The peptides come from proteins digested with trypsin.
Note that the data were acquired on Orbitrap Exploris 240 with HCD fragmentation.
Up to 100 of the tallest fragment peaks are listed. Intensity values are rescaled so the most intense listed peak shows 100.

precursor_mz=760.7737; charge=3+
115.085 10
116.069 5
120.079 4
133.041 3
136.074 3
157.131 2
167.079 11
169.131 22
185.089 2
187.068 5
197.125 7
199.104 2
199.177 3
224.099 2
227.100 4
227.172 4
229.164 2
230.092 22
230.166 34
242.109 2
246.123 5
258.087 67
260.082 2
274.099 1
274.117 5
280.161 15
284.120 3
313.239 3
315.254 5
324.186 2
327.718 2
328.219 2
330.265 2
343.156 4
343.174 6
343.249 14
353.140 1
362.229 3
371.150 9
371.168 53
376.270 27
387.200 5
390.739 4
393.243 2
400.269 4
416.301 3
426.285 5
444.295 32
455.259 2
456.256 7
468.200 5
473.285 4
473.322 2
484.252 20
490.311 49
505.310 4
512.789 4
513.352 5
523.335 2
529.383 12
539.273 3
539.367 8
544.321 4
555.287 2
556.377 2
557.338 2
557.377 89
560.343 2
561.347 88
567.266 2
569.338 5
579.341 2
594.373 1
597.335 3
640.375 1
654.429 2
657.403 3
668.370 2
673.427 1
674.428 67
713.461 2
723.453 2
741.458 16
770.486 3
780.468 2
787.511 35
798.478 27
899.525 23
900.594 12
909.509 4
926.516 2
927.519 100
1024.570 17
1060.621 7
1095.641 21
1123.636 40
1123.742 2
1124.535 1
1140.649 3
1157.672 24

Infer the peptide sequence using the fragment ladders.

In neutral form, the 3+ precursor at m/z 760.7737 has a mass of 2279.299 Da.

y fragments, read from the C-terminus, starting with one water and one proton (19.018):
y1 376.270: +357.252 = K(+229.16)
y2 490.311: +114.041 = N
y3 561.347: +71.036 = A
y4 674.428: +113.081 = L/I
y5 787.511: +113.083 = L/I
y6 900.594: +113.083 = L/I
y7 1060.621: +160.027 = C(+57.02)
y8 1157.672: +97.051 = P
From the final y ion to the full peptide (MH+): 1122.63 = a gap (residues unknown)

The b-ion series, read from the N-terminus, with a start of 1.007 (one proton):
b1 343.249: +342.242 = L/I with the terminal +229.16
b2 444.295: +101.046 = T
b3 557.377: +113.082 = L/I
b4 654.429: +97.052 = P
b5 741.458: +87.029 = S
b6 798.478: +57.020 = G
b7 927.519: +129.041 = E
b8 1024.570: +97.051 = P
b9 1123.636: +99.066 = V

The spectrum is assigned to [+229.1629]-LTLPSGEPVPC[+57.0215]LLLANK[+229.1629], calculated mass 2279.333 Da. Telling L from I takes more than these masses.

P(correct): 99%
Fragment assignments: 133.04 = imm C(cam), 167.08 = internal PS-H2O, 169.13 = internal PV-CO, 185.09 = internal PS, 187.07 = internal GE, 197.13 = internal PV, 199.10 = internal EP-CO, 199.18 = internal LL-CO, 224.10 = internal PSG-H2O, 227.10 = internal EP, 227.17 = internal LL, 230.09 = internal PC[+57.0215]-CO, 230.17 = cleaved tag, 242.11 = internal PSG, 246.12 = internal C[+57.0215]L-CO, 258.09 = internal PC[+57.0215], 274.10 = internal SGE, 274.12 = internal C[+57.0215]L, 284.12 = internal GEP, 315.25 = a1, 343.25 = b1, 371.15 = internal PSGE, 371.17 = internal PC[+57.0215]L, 376.27 = y1, 387.20 = internal C[+57.0215]LL, 416.30 = a2, 426.29 = b2-H2O, 444.30 = b2, 468.20 = internal PSGEP, 473.29 = y2-NH3, 484.25 = internal PC[+57.0215]LL, 490.31 = y2, 529.38 = a3, 539.37 = b3-H2O, 544.32 = y3-NH3, 557.38 = b3, 561.35 = y3, 567.27 = internal PSGEPV, 579.34 = y8²⁺, 597.34 = internal PC[+57.0215]LLL, 654.43 = b4, 657.40 = y4-NH3, 668.37 = internal PC[+57.0215]LLLA, 674.43 = y4, 713.46 = a5, 723.45 = b5-H2O, 741.46 = b5, 770.49 = y5-NH3, 780.47 = b6-H2O, 787.51 = y5, 798.48 = b6, 899.53 = a7, 900.59 = y6, 909.51 = b7-H2O, 927.52 = b7, 1024.57 = b8, 1060.62 = y7, 1095.64 = a9, 1123.64 = b9, 1140.65 = y8-NH3, 1157.67 = y8